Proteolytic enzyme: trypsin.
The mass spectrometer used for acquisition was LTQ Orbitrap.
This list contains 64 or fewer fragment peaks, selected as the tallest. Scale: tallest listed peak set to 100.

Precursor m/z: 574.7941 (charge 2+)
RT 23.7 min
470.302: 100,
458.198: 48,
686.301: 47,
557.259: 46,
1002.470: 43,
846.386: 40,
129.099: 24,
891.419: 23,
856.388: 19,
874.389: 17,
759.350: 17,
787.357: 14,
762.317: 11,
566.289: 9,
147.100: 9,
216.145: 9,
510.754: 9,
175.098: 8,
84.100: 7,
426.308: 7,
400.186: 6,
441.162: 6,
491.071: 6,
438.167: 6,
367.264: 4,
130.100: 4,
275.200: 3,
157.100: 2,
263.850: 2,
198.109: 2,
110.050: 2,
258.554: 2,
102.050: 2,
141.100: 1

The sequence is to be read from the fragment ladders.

The precursor ion (m/z 574.7941, charge 2+) has a neutral mass of 1147.574 Da.

b fragments, read from the N-terminus, starting with one proton (1.007):
b? 458.198: +457.191 = a gap that this step does not resolve
b? 557.259: +99.061 = V
b? 686.301: +129.042 = E
b? 787.357: +101.056 = T
b? 874.389: +87.032 = S
b? 1002.470: +128.081 = K
Delta (MH+ - H2O - last b): 128.10 = K

Reading, N- to C-terminus: <gap 457.191>VETSKK (unresolved stretches are given as masses).

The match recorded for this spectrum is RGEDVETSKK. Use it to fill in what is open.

457.191: RGED, 457.192 by calculation
The peptide's calculated mass is 1147.583 Da.

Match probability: 0.99
Matched peaks: 458.198 (b(4)+), 686.301 (b(6)+), 557.259 (b(5)+), 1002.470 (b(9)+), 846.386 (a(8)+), 856.388 (b(8)-H2O+), 874.389 (b(8)+), 787.357 (b(7)+), 566.289 (p-NH3++), 441.162 (b(4)-NH3+), 275.200 (y(2)+)